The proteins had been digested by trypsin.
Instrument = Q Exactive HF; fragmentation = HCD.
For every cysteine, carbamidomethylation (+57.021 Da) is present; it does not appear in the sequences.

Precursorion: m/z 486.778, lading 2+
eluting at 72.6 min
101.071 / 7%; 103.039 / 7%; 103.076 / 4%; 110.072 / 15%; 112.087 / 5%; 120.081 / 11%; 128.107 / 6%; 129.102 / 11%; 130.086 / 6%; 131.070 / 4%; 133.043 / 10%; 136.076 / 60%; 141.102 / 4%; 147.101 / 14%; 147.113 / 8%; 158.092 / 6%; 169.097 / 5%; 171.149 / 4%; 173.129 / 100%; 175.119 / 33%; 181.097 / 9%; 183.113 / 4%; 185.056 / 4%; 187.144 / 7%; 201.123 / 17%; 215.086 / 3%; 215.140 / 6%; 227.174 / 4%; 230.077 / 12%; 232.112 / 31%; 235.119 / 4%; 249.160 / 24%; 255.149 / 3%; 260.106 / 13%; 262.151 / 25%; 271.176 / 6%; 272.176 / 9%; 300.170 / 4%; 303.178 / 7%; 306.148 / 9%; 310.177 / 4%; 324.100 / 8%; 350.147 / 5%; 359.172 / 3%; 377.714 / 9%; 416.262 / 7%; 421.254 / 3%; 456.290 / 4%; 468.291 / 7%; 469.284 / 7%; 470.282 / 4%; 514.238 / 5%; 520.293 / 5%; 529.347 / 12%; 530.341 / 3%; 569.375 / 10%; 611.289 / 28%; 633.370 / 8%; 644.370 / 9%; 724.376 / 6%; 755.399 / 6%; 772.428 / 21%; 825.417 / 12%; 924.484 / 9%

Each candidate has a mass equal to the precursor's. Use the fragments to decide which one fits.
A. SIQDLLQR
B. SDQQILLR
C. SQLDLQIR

The answer is A.

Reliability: near certain, 99%
Ions assigned:
* 175.119 = y1
* 303.178 = y2
* 416.262 = y3
* 529.347 = y4
* 644.370 = y5
* 772.428 = y6
* 201.123 = b2
* 158.092 = y1-NH3
* 755.399 = y6-NH3
* 377.714 = y6-H2O(2+)
* 183.113 = b2-H2O
* 173.129 = a2
* 101.071 = imm. Q
* 112.087 = imm. R-NH3
Probably mixed in: LYCVVTLPHDSR, 3+, precursor 487.25. Ions: y2 262.151, y4 514.238, y5 611.289, y6 724.376, y7 825.417